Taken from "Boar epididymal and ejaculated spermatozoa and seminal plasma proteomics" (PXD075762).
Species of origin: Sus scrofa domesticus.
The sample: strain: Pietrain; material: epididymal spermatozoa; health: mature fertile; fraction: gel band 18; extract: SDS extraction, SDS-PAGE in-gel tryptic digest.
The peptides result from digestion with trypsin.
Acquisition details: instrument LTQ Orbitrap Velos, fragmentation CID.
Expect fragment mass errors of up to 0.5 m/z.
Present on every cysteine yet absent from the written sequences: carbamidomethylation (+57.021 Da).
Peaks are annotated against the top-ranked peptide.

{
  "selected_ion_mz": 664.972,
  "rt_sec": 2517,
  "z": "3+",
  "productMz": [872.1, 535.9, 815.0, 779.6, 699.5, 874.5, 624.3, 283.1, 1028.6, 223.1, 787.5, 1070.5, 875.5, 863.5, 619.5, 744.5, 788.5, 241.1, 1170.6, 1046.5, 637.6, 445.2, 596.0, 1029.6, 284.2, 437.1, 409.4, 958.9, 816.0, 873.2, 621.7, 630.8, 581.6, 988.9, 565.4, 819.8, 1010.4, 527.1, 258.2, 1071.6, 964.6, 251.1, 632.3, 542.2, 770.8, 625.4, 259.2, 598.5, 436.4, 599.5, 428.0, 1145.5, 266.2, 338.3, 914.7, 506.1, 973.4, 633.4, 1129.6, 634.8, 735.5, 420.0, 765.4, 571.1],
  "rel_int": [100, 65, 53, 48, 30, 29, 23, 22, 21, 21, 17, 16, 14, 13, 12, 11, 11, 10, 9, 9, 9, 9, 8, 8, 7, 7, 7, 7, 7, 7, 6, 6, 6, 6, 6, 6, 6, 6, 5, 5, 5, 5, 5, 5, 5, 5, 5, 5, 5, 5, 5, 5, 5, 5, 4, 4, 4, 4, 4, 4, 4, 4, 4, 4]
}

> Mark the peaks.
- 598.5: y5
- 735.5: y6 +H
- 863.5: y7 +Q
- 964.6: y8 +T
- 619.5: y10²⁺ +SW
- 699.5: y11²⁺ +C
- 779.6: y12²⁺ +C
- 815.0: y13²⁺ +A
- 872.1: y14²⁺ +N
- 596.0: b5
- 258.2: y2-NH3
- 223.1: a2

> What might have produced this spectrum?
SYNACCSWTQHPLIQK
Posterior probability: 99%

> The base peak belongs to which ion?
The peak at m/z 872.1 is the ion y14²⁺, which here means the last 14 residues (NACCSWTQHPLIQK), charge 2+.

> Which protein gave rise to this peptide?
Transmembrane protein 134 (TMEM134, A0A8D1FZE8), residues 104 to 119 (shared; other genes: 7).

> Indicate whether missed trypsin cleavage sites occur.
No.

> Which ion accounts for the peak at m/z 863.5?
Assignment for m/z 863.5: y7, i.e. the last 7 residues (QHPLIQK), charge 1+.